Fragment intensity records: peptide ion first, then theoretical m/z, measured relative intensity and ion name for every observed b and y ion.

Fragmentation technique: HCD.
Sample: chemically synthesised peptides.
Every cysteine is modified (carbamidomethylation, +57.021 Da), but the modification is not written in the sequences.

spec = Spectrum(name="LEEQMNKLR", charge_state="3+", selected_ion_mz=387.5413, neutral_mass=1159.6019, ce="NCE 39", masses=np.array([175.119,288.203,416.298,530.341,661.381,789.440]), heights=np.array([100,37,26,52,55,18]), annotation=["y1+","y2+","y3+","y4+","y5+","y6+"])

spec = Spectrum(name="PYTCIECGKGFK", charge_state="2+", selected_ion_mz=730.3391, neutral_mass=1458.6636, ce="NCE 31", masses=np.array([147.113,261.123,294.181,351.203,362.171,469.742,479.298,522.202,536.319,549.757,583.752,600.281,635.286,657.286,681.813,696.350,764.328,825.392,924.359,938.476,1098.507,1109.475,1166.497,1199.555,1313.565,1362.618]), heights=np.array([16,71,8,28,34,1,8,15,18,12,3,42,9,5,29,32,7,50,3,31,49,6,3,100,4,25]), annotation=["y1+","b2+","y2+","y3+","b3+","y8++","y4+","b4+","y5+","y9++","b10++","y10++","b5+","b11++","y11++","y6+","b6+","y7+","b7+","y8+","y9+","b9+","b10+","y10+","b11+","y11+"])

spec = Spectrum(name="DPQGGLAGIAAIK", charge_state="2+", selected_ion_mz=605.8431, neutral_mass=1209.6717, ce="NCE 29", masses=np.array([147.113,213.087,260.197,322.211,331.234,341.146,378.753,398.167,402.271,407.263,435.774,455.188,499.803,515.355,548.330,568.273,572.377,639.310,643.414,696.331,756.498,809.415,813.519,870.541,880.452,951.489,998.599,1064.573]), heights=np.array([26,43,19,1,18,38,1,29,29,1,1,17,18,6,78,19,49,13,51,3,13,5,31,100,4,6,21,3]), annotation=["y1+","b2+","y2+","y7++","y3+","b3+","y8++","b4+","y4+","y9++","y10++","b5+","y11++","y5+","y12++","b6+","y6+","b7+","y7+","b8+","y8+","b9+","y9+","y10+","b10+","b11+","y11+","b12+"])

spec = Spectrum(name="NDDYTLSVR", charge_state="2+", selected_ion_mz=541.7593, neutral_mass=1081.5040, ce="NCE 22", masses=np.array([175.119,230.077,274.187,345.104,361.219,369.711,427.224,474.303,484.738,508.167,575.351,609.215,722.299,738.414,809.331,853.441,968.468]), heights=np.array([10,88,10,48,49,3,1,50,4,19,100,10,4,61,1,98,16]), annotation=["y1+","b2+","y2+","b3+","y3+","y6++","y7++","y4+","y8++","b4+","y5+","b5+","b6+","y6+","b7+","y7+","y8+"])

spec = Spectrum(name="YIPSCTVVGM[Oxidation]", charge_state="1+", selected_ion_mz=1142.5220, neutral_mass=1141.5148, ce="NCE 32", masses=np.array([166.053,223.075,277.155,322.143,374.207,421.212,522.259,621.270,722.318,821.386,866.375,920.455]), heights=np.array([24,63,21,60,7,17,7,8,16,27,100,11]), annotation=["y1+","y2+","b2+","y3+","b3+","y4+","y5+","b5+","b6+","b7+","y8+","b8+"])